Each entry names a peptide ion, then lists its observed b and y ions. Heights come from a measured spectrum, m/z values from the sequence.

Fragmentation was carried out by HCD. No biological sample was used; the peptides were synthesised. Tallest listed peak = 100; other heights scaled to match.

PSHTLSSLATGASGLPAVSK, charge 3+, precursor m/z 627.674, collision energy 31
147.113 -- 17 [y1];
185.092 -- 11 [b2];
212.103 -- 8 [b4²⁺];
234.145 -- 23 [y2];
251.155 -- 6 [y5²⁺];
333.213 -- 11 [y3];
355.677 -- 6 [b7²⁺];
379.724 -- 4 [y8²⁺];
412.219 -- 15 [b8²⁺];
423.199 -- 4 [b4];
447.738 -- 8 [b9²⁺];
498.261 -- 11 [b10²⁺];
501.303 -- 100 [y5];
526.772 -- 16 [b11²⁺];
536.283 -- 8 [b5];
614.387 -- 9 [y6];
623.315 -- 10 [b6];
671.409 -- 42 [y7];
710.347 -- 20 [b7];
758.441 -- 64 [y8];
774.904 -- 4 [b17²⁺];
823.431 -- 23 [b8];
824.439 -- 8 [b18²⁺];
829.478 -- 25 [y9];
886.499 -- 36 [y10];
892.481 -- 5 [y19²⁺];
894.468 -- 26 [b9];
987.547 -- 17 [y11];
995.516 -- 8 [b10];
1052.537 -- 8 [b11];
1123.574 -- 7 [b12]

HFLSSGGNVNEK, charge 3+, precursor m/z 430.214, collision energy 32
147.113 -- 20 [y1];
276.155 -- 23 [y2];
285.135 -- 100 [b2];
302.158 -- 5 [y5²⁺];
390.198 -- 54 [y3];
398.219 -- 35 [b3];
485.251 -- 11 [b4];
489.267 -- 37 [y4];
603.310 -- 20 [y5];
629.304 -- 6 [b6];
660.331 -- 16 [y6];
686.326 -- 15 [b7];
717.353 -- 17 [y7];
800.369 -- 9 [b8];
804.385 -- 4 [y8]

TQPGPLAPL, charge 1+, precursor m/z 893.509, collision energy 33
229.155 -- 37 [y2];
230.114 -- 31 [b2];
300.192 -- 20 [y3];
481.241 -- 5 [b5];
510.329 -- 22 [y5];
594.325 -- 12 [b6];
664.403 -- 100 [y7];
665.362 -- 30 [b7];
762.414 -- 10 [b8]

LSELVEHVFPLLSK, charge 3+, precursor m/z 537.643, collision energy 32
147.113 -- 25 [y1];
201.123 -- 40 [b2];
234.145 -- 56 [y2];
330.166 -- 33 [b3];
347.229 -- 24 [y3];
460.313 -- 3 [y4];
470.784 -- 25 [y8²⁺];
535.306 -- 15 [y9²⁺];
557.366 -- 49 [y5];
584.840 -- 27 [y10²⁺];
641.382 -- 38 [y11²⁺];
704.434 -- 40 [y6];
705.903 -- 40 [y12²⁺];
749.419 -- 100 [y13²⁺];
803.503 -- 24 [y7];
808.420 -- 3 [b7];
907.488 -- 4 [b8];
940.561 -- 27 [y8];
1069.604 -- 24 [y9];
1151.609 -- 14 [b10];
1168.672 -- 7 [y10];
1264.694 -- 10 [b11]

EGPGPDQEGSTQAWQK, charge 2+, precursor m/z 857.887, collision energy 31
147.113 -- 7 [y1];
187.071 -- 1 [b2];
275.171 -- 12 [y2];
284.124 -- 1 [b3];
341.146 -- 6 [b4];
438.198 -- 1 [b5];
461.251 -- 16 [y3];
532.288 -- 12 [y4];
553.225 -- 2 [b6];
581.778 -- 1 [y10²⁺];
660.346 -- 5 [y5];
681.284 -- 3 [b7];
687.818 -- 19 [y12²⁺];
716.329 -- 3 [y13²⁺];
761.394 -- 7 [y6];
764.855 -- 100 [y14²⁺];
793.366 -- 11 [y15²⁺];
810.326 -- 2 [b8];
848.426 -- 5 [y7];
867.348 -- 1 [b9];
905.448 -- 24 [y8];
954.380 -- 1 [b10];
1034.490 -- 14 [y9];
1055.428 -- 1 [b11];
1162.549 -- 8 [y10];
1183.486 -- 1 [b12];
1254.523 -- 3 [b13];
1277.576 -- 3 [y11];
1374.628 -- 8 [y12];
1431.650 -- 4 [y13];
1440.603 -- 1 [b14];
1568.661 -- 1 [b15]

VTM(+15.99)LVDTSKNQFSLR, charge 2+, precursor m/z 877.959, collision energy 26
175.119 -- 17 [y1];
201.123 -- 4 [b2];
288.203 -- 6 [y2];
348.159 -- 29 [b3];
375.235 -- 17 [y3];
461.243 -- 49 [b4];
522.303 -- 9 [y4];
560.311 -- 21 [b5];
598.307 -- 12 [y10²⁺];
647.841 -- 8 [y11²⁺];
650.362 -- 6 [y5];
675.338 -- 14 [b6];
704.383 -- 18 [y12²⁺];
764.405 -- 27 [y6];
776.386 -- 7 [b7];
777.901 -- 44 [y13²⁺];
828.425 -- 34 [y14²⁺];
863.418 -- 6 [b8];
892.500 -- 18 [y7];
979.532 -- 28 [y8];
1080.580 -- 41 [y9];
1195.607 -- 100 [y10];
1294.675 -- 53 [y11];
1407.759 -- 18 [y12];
1554.794 -- 5 [y13]

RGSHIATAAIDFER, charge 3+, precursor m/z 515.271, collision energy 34
175.119 -- 52 [y1];
219.614 -- 16 [b4²⁺];
226.119 -- 6 [y3²⁺];
276.156 -- 21 [b5²⁺];
301.162 -- 3 [b3];
304.162 -- 4 [y2];
311.675 -- 18 [b6²⁺];
362.198 -- 7 [b7²⁺];
397.717 -- 7 [b8²⁺];
438.221 -- 100 [b4];
451.230 -- 23 [y3];
547.291 -- 5 [b11²⁺];
551.305 -- 9 [b5];
566.257 -- 20 [y4];
622.342 -- 5 [b6];
679.341 -- 14 [y5];
750.378 -- 18 [y6];
821.415 -- 19 [y7];
865.464 -- 3 [b9];
922.463 -- 19 [y8];
993.500 -- 13 [y9]

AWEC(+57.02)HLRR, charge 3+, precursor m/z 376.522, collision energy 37
175.119 -- 100 [y1];
222.656 -- 2 [y3²⁺];
258.124 -- 5 [b2];
291.185 -- 21 [y4²⁺];
331.220 -- 4 [y2];
371.200 -- 44 [y5²⁺];
435.722 -- 56 [y6²⁺];
444.304 -- 7 [y3];
528.761 -- 16 [y7²⁺];
581.363 -- 6 [y4];
741.394 -- 2 [y5];
870.436 -- 1 [y6]

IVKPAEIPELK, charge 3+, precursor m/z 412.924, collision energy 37
147.113 -- 35 [y1];
213.160 -- 7 [b2];
243.650 -- 18 [y4²⁺];
260.197 -- 78 [y2];
300.192 -- 1 [y5²⁺];
319.697 -- 1 [b6²⁺];
341.255 -- 1 [b3];
389.239 -- 11 [y3];
400.232 -- 1 [y7²⁺];
438.307 -- 1 [b4];
448.758 -- 7 [y8²⁺];
486.292 -- 100 [y4];
509.345 -- 1 [b5];
512.805 -- 1 [y9²⁺];
599.376 -- 7 [y5];
638.387 -- 10 [b6];
728.419 -- 4 [y6];
751.471 -- 1 [b7];
799.456 -- 7 [y7];
896.509 -- 10 [y8]